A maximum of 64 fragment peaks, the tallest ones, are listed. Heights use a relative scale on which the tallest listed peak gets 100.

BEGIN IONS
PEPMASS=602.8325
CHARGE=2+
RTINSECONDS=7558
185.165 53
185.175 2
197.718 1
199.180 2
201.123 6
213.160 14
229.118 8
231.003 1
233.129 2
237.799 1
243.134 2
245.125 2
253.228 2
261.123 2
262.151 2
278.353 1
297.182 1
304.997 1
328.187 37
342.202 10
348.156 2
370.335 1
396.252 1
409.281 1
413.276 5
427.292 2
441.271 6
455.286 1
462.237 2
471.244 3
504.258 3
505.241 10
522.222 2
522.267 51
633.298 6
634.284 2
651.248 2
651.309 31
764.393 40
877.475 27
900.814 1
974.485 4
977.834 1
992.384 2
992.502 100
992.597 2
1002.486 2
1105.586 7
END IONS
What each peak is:
y2: 262.151
y4: 522.267
y5: 651.309
y6: 764.393
y7: 877.475
y8: 992.502
y9: 1105.586
b2: 213.160
b3: 328.187
b4: 441.271
y2-NH3: 245.125
y4-H2O: 504.258
y4-NH3: 505.241
y5-H2O: 633.298
y5-NH3: 634.284
y8-H2O: 974.485
a2: 185.165
a4: 413.276
int(ID-CO): 201.123
int(ID): 229.118
int(PY-CO): 233.129
int(LE): 243.134
int(PY): 261.123
int(IDL): 342.202
int(PYS): 348.156
int(IDLL): 455.286
int(DLLE): 471.244
Plausible peptides:
  VIDLLEPYSR, probability 99%
Modifications: none
Formula: C55H89N13O17
Monoisotopic mass: 1203.6499 Da
Precursor mass error: +0.4 ppm
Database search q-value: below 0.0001
Stretches of unproven order: P7-Y8, S9-R10

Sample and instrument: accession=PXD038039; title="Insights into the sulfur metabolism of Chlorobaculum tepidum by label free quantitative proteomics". Origin (species): Chlorobaculum tepidum TLS. Sample conditions: material: whole cell lysate; time: 20 hours post incubation. Peptides were generated by digestion with trypsin. Fragmentation type: HCD.